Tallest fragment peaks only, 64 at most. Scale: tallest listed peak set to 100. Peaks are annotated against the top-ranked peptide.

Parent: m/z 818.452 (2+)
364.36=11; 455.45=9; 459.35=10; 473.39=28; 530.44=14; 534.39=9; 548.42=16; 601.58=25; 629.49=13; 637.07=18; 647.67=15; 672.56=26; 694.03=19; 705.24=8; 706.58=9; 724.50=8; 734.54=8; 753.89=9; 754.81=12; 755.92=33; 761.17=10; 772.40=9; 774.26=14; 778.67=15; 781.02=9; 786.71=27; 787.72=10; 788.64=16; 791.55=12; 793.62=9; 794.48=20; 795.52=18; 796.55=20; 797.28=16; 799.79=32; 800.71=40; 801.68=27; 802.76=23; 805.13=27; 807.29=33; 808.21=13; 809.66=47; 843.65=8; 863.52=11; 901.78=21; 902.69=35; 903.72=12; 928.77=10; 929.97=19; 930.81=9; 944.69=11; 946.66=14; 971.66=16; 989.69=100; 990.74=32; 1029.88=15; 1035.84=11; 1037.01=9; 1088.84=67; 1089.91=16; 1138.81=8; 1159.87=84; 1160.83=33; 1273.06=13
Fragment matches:
- y4, 473.39
- y5, 601.58
- y6, 672.56
- y8, 902.69
- y9, 989.69
- y10, 1088.84
- y11, 1159.87
- y12^2, 637.07
- b3, 364.36
- b5, 548.42
- b6, 647.67
- b7, 734.54
- b10, 1035.84
- y4-18, 455.45
- y9-18, 971.66
- b4-18, 459.35
- b5-18, 530.44
- b6-18, 629.49
- b9-18, 946.66
- a7, 706.58
- precursor-18^2, 809.66
- y8 isotope, 903.72
- y9 isotope, 990.74
- b10 isotope, 1037.01
- y10 isotope, 1089.91
- y11 isotope, 1160.83
Rank 1: SYLIAVSTEAKPTQK (99%)
Theoretical neutral mass: 1634.8879 Da | Share of listed intensity explained: 52% | Backbone bonds with an ion: 8 of 14 | Observed mass: 1634.889 Da | Order not fixed by the main ion series: S1-L3, T8-E9, P12-K15

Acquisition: The origin of the sample is Selaginella moellendorffii. The sample: run type: fraction series; material: green tissue; extract: native protein extract, size exclusion chromatography; fraction: SEC fraction 05. The peptides come from proteins digested with trypsin. These spectra were measured on Orbitrap Fusion Lumos. MS2 resolution: low (0.5 m/z tolerance).